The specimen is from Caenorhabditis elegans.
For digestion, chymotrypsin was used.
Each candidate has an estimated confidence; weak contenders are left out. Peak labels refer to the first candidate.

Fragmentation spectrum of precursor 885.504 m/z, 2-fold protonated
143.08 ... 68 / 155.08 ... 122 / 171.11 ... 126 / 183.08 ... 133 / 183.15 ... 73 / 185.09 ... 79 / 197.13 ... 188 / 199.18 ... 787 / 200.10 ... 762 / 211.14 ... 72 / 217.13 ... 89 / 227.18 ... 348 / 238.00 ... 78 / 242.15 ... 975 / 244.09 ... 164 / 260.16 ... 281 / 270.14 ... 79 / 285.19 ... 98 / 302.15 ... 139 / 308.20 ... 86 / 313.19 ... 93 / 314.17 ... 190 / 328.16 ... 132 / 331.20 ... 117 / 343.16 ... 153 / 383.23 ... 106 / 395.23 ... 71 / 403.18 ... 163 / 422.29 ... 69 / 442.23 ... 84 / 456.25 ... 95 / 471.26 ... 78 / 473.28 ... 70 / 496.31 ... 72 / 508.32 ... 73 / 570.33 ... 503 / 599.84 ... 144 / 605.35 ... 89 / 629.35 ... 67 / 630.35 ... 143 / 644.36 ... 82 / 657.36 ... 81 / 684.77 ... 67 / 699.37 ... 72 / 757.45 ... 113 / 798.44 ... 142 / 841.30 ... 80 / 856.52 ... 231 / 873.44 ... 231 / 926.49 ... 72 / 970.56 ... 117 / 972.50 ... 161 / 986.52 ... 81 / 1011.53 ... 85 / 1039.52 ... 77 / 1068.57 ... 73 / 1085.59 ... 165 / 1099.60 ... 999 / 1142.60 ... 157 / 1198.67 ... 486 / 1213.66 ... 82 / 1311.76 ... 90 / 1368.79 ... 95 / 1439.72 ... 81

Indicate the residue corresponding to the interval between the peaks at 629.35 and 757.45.
Between the peaks lies a gap of 128.10, matching lysine (K), for which the residue mass is 128.09.

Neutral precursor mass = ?
1768.993 Da, i.e. (m/z − 1.00728) × 2.

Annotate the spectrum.
260.16 -> y2, 331.20 -> y3, 227.18 -> b2, 629.35 -> b6, 757.45 -> b7, 856.52 -> b8, 970.56 -> b9, 1099.60 -> b10, 1198.67 -> b11, 599.84 -> b11 2+, 1311.76 -> b12, 1368.79 -> b13, 242.15 -> y2-H2O, 313.19 -> y3-H2O, 314.17 -> y3-NH3, 442.23 -> y5-NH3, 383.23 -> b4-H2O, 496.31 -> b5-H2O, 199.18 -> a2, 200.10 -> internal GAA, 328.16 -> internal GAAQ, 343.16 -> internal VNE, 403.18 -> internal SSLD, 456.25 -> internal NEVI, 471.26 -> internal KVNE

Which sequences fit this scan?
IISSLDKVNEVIGAAQL
Match confidence: very strong, 99%

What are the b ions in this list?
b2, b6, b7, b8, b9, b10, b11, b12 and b13.